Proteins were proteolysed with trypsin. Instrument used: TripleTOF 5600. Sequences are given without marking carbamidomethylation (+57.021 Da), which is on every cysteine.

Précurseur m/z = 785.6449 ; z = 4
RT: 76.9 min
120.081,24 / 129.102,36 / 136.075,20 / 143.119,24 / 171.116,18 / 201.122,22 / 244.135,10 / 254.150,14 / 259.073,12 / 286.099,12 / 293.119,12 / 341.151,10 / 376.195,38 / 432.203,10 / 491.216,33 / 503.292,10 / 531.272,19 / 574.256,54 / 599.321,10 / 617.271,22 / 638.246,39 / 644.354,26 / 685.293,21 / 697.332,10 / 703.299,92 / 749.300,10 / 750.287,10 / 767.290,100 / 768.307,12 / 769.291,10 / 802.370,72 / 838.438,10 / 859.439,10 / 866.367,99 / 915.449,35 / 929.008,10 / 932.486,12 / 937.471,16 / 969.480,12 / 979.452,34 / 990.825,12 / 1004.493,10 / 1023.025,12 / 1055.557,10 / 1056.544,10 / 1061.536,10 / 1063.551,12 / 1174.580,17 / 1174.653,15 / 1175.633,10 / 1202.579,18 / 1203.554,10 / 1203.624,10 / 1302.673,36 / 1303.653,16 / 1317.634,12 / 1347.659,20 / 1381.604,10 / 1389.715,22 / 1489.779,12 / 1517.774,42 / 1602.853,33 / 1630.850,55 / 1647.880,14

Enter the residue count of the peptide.
Peptide length = 27 residues.

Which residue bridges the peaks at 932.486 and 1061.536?
Observed difference: 129.050. Matching residue: glutamate (E). Residue mass: 129.043.

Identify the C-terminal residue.
R = arginine.

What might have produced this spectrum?
AVYEAELRELQSQIKDTSVIVEM[Oxidation]DNSR (99%)

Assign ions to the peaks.
136.075 (imm(Y)), 143.119 (a2), 171.116 (b2), 376.195 (y3), 491.216 (y4), 531.272 (b9^2+), 574.256 (y5-CH4SO), 638.246 (y5), 703.299 (y6-CH4SO), 749.300 (y6-H2O), 750.287 (y6-NH3), 767.290 (y6), 802.370 (y7-CH4SO), 866.367 (y7), 915.449 (b8-NH3), 932.486 (b8), 937.471 (b16^2+), 979.452 (y8), 1023.025 (b18-NH3^2+), 1061.536 (b9), 1302.673 (b11), 1303.653 (y22^2+), 1317.634 (y12-CH4SO), 1381.604 (y12), 1389.715 (b12), 1517.774 (b13), 1602.853 (a14), 1630.850 (b14)

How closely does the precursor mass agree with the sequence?
Calculation gives m/z 785.6449, hence an error of +0.1 ppm.

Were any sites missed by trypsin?
Yes, 2; the enzyme did not cut after R8 and K15.